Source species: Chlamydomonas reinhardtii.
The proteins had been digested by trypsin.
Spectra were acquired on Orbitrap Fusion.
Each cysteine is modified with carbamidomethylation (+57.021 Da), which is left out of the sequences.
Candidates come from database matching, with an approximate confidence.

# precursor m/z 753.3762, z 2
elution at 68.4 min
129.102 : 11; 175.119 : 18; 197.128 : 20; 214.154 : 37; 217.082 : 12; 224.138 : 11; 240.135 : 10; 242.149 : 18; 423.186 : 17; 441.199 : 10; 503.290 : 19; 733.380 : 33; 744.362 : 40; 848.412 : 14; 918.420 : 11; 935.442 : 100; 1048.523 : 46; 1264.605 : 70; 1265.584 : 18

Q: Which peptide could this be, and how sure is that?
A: QLSEISDTEGSLAR
How sure: 0.99

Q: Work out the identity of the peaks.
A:
y1 175.119
a2 214.154
internal SE 217.082
b2-H2O 224.138
b2 242.149
b4-NH3 441.199
y5 503.290
y7 733.380
precursor-H2O 2+ 744.362
y8 848.412
y9-NH3 918.420
y9 935.442
y10 1048.523
y12 1264.605

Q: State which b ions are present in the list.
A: b2.

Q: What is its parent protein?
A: Peptidase M20 dimerisation domain-containing protein (CHLRE_13g580700v5, A0A2K3D0D6), residues 53 to 66.

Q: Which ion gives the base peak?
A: m/z 935.442 is identified as y9, representing the last 9 residues (SDTEGSLAR), charge 1+.